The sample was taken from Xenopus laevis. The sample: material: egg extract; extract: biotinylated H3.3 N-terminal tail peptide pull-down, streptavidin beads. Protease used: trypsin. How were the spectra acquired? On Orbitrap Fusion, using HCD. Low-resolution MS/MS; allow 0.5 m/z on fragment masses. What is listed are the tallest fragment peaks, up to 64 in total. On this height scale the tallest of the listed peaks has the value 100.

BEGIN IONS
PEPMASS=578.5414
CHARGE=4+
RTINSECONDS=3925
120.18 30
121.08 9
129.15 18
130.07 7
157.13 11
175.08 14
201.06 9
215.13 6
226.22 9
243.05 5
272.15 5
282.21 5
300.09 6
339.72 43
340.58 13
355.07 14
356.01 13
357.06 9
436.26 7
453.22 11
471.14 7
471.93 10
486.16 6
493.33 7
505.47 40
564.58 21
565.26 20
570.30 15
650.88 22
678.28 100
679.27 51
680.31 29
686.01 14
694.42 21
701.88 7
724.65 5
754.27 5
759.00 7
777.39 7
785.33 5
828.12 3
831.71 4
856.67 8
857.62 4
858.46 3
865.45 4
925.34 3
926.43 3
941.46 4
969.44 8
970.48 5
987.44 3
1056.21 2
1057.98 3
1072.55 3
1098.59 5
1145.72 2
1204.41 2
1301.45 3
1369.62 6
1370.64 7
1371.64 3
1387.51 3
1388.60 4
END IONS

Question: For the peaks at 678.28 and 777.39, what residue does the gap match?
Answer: The gap is 99.11, which matches valine (V), residue mass 99.07.

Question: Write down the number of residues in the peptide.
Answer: The peptide is 19 residues long.

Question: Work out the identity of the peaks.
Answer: 175.08 [y(1)]; 453.22 [y(3)]; 678.28 [y(5)]; 339.72 [y(5)^2]; 777.39 [y(6)]; 272.15 [b(4)^2]; 785.33 [b(6)]; 969.44 [b(8)]; 1098.59 [b(9)]; 650.88 [b(11)^2]; 1387.51 [b(12)]; 694.42 [b(12)^2]; 157.13 [y(1)-H2O]; 436.26 [y(3)-NH3]; 1369.62 [b(12)-H2O]; 1370.64 [b(12)-NH3]; 759.00 [b(13)-H2O^2]; 129.15 [a(1)]; 120.18 [imm. F]; 679.27 [y(5) iso1]; 970.48 [b(8) iso1]; 1371.64 [b(12)-NH3 iso1]

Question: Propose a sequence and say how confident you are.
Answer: REKEIEAIESDSFVPQMFR - near certain, 99%